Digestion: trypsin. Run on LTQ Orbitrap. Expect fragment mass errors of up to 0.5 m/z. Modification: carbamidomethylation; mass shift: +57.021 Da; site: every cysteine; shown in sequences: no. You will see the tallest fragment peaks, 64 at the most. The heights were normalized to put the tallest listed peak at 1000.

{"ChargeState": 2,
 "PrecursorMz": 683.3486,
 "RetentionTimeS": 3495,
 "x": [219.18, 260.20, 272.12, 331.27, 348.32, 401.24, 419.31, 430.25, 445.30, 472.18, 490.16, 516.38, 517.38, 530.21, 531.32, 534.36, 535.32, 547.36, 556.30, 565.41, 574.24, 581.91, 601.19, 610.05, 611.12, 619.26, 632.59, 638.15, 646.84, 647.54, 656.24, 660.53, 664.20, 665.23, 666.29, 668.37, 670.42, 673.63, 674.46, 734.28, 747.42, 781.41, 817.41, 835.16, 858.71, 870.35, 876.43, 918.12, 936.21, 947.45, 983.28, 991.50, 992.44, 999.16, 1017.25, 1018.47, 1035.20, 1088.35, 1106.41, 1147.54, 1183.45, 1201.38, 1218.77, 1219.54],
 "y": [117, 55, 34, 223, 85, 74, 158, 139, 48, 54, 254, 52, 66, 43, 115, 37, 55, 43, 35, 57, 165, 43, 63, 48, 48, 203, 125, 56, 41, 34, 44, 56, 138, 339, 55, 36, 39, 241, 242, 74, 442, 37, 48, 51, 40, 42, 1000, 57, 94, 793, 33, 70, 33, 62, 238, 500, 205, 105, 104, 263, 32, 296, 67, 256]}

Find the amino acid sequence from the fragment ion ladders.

The precursor ion at m/z 683.3486 carries charge 2+, so its neutral mass is 1364.683 Da.

y series (read from the C-terminus; start 19.018, water plus a proton):
y2 260.20: +241.18 = a gap consistent with K/Q + L/I
y3 331.27: +71.07 = A
y4 430.25: +98.98 = V
y5 531.32: +101.07 = T
y7 747.42: +216.10 = a gap consistent with D + T, or E + S
y8 876.43: +129.01 = E
y9 947.45: +71.02 = A
y10 1018.47: +71.02 = A
y11 1147.54: +129.07 = E
Gap from the last y ion to MH+: 218.15 = a gap consistent with A + F, or A + M(+15.99), or M + S

In the b series, reading runs from the N-terminus and begins at a proton (1.007):
b2 219.18: +218.17 = a gap consistent with A + F, or A + M(+15.99), or M + S
b4 419.31: +200.13 = a gap consistent with A + E, or L/I + S, or T + V
b5 490.16: +70.85 = A
b6 619.26: +129.10 = E
b7 734.28: +115.02 = D
b8 835.16: +100.88 = T
b? 1106.41: +271.25 = a gap consistent with D + R
b? 1219.54: +113.13 = L/I
From the last b ion to the whole peptide (MH+, less water): 128.14 = K/Q

So far the sequence reads <218.17>EAAEDTTVAL(K/Q), with masses in place of the unread parts. Leu and Ile weigh the same, so both are written L.

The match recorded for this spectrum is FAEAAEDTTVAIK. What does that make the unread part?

FA accounts for the 218.17 gap (calc. 218.106).
The whole peptide comes to 1364.682 Da, against 1364.683 measured.

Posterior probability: 99%
Assigned peaks:
- b2, 219.18
- y2, 260.20
- y3, 331.27
- b4-H2O, 401.24
- b4, 419.31
- y4, 430.25
- b5-H2O, 472.18
- b5, 490.16
- y5, 531.32
- y11^2, 574.24
- b6-H2O, 601.19
- b6, 619.26
- precursor-H2O^2, 674.46
- b7, 734.28
- y7, 747.42
- b8-H2O, 817.41
- b8, 835.16
- y8, 876.43
- y9, 947.45
- y10, 1018.47
- b11, 1106.41
- y11, 1147.54
- b12, 1219.54